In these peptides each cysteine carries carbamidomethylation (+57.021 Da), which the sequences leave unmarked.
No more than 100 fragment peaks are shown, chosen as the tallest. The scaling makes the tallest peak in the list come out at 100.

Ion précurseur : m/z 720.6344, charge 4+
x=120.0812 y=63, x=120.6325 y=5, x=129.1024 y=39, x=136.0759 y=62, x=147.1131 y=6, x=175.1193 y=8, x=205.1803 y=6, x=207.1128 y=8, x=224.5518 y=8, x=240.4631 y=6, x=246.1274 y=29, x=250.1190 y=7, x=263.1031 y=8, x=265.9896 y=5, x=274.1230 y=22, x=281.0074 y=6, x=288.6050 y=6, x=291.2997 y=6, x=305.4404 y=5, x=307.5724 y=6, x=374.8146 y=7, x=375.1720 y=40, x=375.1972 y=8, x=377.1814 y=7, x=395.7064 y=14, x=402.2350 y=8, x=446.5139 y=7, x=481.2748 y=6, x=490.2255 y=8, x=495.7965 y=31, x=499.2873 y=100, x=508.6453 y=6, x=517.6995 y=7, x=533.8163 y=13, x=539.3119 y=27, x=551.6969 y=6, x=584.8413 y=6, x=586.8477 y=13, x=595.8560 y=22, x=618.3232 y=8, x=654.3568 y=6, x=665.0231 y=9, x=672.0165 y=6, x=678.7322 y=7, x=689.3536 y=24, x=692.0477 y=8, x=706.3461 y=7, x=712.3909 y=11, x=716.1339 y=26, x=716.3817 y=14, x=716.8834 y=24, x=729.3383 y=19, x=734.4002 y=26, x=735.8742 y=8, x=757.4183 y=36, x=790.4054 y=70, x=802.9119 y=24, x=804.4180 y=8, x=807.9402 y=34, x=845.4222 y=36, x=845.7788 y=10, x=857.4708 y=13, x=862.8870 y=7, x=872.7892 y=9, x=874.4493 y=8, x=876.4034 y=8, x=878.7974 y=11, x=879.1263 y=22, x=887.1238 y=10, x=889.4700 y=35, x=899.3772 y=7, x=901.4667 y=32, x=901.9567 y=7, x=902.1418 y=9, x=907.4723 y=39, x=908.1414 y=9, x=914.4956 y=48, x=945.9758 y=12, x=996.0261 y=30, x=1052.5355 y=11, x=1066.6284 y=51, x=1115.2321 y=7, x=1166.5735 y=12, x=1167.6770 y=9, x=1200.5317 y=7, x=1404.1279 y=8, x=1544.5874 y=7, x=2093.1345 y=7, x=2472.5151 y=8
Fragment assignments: 175.1193 = y1 +R; 375.1972 = y3 +AE; 490.2255 = y4 +D; 618.3232 = y5 +K; 689.3536 = y6 +A; 790.4054 = y7 +T; 395.7064 = y7 2+; 889.4700 = y8 +V; 1052.5355 = y9 +Y; 1166.5735 = y10 +N; 845.4222 = y15 2+; 901.9567 = y16 2+ +L; 495.7965 = b9 2+; 539.3119 = b10 2+ +S; 595.8560 = b11 2+ +L; 734.4002 = b14 2+ +GYG; 807.9402 = b15 2+ +F; 857.4708 = b16 2+ +V; 914.4956 = b17 2+ +N; 996.0261 = b18 2+ +Y; 481.2748 = b4-NH3; 586.8477 = b11-H2O 2+; 716.1339 = parent-H2O 4+; 716.3817 = parent-NH3 4+; 377.1814 = internal VNY; 120.0812 = imm. F; 136.0759 = imm. Y
Potential peptides:
- LIRDKVAGHSLGYGFVNYVTAKDAER 0.99
Molecular formula: C129H203N37O38
Bonds covered: 14 of 25
From protein: ELAV-like protein 1 (ELAVL1, Q15717)
Measured neutral mass: 2878.508 Da

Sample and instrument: The sample was sourced from Homo sapiens. Sample conditions: strain: K562; material: nuclear fraction; extract: total protein; method: nanoLC-MS/MS Q Exactive Plus, data-dependent; fraction: unfractionated. Cleavage enzyme: trypsin. Frag. method: HCD.